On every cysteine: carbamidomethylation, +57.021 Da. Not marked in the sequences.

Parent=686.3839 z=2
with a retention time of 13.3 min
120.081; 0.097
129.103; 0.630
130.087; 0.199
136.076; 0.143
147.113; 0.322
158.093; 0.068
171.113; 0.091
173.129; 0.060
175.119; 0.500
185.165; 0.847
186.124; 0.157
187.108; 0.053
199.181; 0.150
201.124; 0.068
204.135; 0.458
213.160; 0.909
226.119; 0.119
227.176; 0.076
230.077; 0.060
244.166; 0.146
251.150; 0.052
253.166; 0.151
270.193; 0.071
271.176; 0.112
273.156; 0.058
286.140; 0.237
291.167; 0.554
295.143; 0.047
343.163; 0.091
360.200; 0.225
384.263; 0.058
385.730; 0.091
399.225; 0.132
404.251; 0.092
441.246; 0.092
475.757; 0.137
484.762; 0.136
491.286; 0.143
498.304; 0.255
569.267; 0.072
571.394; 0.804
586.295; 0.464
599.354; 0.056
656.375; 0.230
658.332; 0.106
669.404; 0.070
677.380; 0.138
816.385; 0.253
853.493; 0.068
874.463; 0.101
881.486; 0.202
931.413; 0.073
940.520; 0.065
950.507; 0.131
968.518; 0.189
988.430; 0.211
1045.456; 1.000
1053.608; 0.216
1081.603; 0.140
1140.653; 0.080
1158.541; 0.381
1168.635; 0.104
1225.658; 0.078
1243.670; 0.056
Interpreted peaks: 147.113: y1+, 204.135: y2+, 291.167: y3+, 404.251: y4+, 491.286: y5+, 874.463: y9+, 270.193: b2+, 498.304: b4+, 599.354: b5+, 656.375: b6+, 881.486: b8+, 441.246: b8++, 968.518: b9+, 484.762: b9++, 1081.603: b10+, 1168.635: b11+, 1225.658: b12+, 129.103: y1-H2O+, 130.087: y1-NH3+, 186.124: y2-H2O+, 187.108: y2-NH3+, 273.156: y3-H2O+, 253.166: b2-NH3+, 950.507: b9-H2O+, 475.757: b9-H2O++, 853.493: a8+, 940.520: a9+, 1053.608: a10+, 677.380: precursor-H2O++
Matches:
- LRLDTGPQSLSGK: 0.99
Chemical formula: C58H102N18O20; Precursor error: +1.1 ppm; Share of listed intensity explained: 40%; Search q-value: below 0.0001; Protein: General transcription factor IIF subunit 1 (GTF2F1, P35269); Location: 423-435; Protein's organism: Homo sapiens; Neutral mass: 1370.753 Da; Stretches of unproven order: L1-R2, L3-D4, P7-Q8

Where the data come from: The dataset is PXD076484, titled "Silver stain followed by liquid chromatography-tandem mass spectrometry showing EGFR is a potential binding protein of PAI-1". In terms of species, the sample is from Homo sapiens. The sample: strain: Panc-1; material: pancreatic ductal adenocarcinoma cells; treatment: pull-down with bait Flag-PAI-1; extract: anti-Flag immunoprecipitate. Digestion enzyme: trypsin. Fragmentation was carried out by HCD, with Q Exactive Plus as the instrument.